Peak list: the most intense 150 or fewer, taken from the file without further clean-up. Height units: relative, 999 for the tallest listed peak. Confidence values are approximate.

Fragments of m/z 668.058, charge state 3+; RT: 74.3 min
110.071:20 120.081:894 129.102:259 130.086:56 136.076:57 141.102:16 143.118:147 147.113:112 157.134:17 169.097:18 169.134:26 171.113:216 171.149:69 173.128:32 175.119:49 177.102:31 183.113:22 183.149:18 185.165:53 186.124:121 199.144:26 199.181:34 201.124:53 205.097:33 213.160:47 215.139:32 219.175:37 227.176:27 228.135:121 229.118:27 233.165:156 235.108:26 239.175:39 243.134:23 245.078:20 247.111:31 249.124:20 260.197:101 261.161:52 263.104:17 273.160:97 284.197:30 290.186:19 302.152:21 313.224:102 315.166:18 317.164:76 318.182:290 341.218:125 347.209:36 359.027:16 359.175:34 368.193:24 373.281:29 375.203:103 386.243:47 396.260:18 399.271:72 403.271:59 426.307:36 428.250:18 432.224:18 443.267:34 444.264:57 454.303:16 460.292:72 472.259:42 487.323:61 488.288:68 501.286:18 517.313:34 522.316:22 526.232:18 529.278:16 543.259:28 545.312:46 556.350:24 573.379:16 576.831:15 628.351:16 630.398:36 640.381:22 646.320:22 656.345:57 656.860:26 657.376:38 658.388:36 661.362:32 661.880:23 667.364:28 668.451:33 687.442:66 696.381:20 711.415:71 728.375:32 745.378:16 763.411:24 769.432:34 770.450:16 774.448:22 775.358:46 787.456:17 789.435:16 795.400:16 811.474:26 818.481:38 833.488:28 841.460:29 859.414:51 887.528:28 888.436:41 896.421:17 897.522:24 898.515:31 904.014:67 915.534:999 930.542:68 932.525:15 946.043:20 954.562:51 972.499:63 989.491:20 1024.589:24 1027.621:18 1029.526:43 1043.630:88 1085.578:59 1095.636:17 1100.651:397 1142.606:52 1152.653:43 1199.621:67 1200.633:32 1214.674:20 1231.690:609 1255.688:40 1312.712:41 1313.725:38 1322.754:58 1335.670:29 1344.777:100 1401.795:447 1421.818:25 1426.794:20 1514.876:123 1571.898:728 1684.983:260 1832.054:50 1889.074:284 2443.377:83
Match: IGFIGLGIMGKPMSLNLLK
How sure: confident
Alternatives: nothing close
Precursor neutral mass: 2001.152 Da
Fragment matches: imm. F at 120.081, y(1)-H2O at 129.102, y(1)-NH3 at 130.086, a(2) at 143.118, y(1) at 147.113, b(2) at 171.113, int SL-CO at 173.128, int GF-CO at 177.102, int SL-H2O at 183.113, int GK at 186.124, int LL-CO at 199.181, int SL at 201.124, int GF at 205.097, int LL at 227.176, int LN at 228.135, int FI-CO at 233.165, y(2) at 260.197, int FI at 261.161, int IGL at 284.197, a(3) at 290.186, int GIM at 302.152, int SLN at 315.166, int MGK at 317.164, b(3) at 318.182, int LNL at 341.218, int GIMG at 359.175, y(3) at 373.281, int GFIG at 375.203, int SLNL at 428.250, int LNLL at 454.303, a(5) at 460.292, y(4) at 487.323, b(5) at 488.288, y(9)²⁺ at 522.316, int PMSLN at 543.259, a(7) at 630.398, b(7)-H2O at 640.381, int PMSLNL at 656.345, b(7) at 658.388, y(6) at 687.442, y(7) at 818.481, y(8)-H2O at 897.522, y(8)-NH3 at 898.515, y(8) at 915.534, y(9) at 1043.630, y(10) at 1100.651, y(11)-NH3 at 1214.674, y(11) at 1231.690, y(12) at 1344.777, y(13) at 1401.795, y(14) at 1514.876, y(15) at 1571.898, y(16) at 1684.983, y(17) at 1832.054, y(18) at 1889.074
Probably mixed in: VVGGATVVGLGAHLIATVASGR, 3+, precursor 669.06. Ions: y(1) at 175.119, b(2) at 199.144, y(7) at 661.362, y(8) at 774.448, y(9) at 887.528, y(10) at 1024.589, y(12) at 1152.653, y(14) at 1322.754, y(15) at 1421.818

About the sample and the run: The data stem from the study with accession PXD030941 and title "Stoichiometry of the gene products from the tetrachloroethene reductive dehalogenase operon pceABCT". Digestion of the proteins employed trypsin. Which instrument? Orbitrap Exploris 480.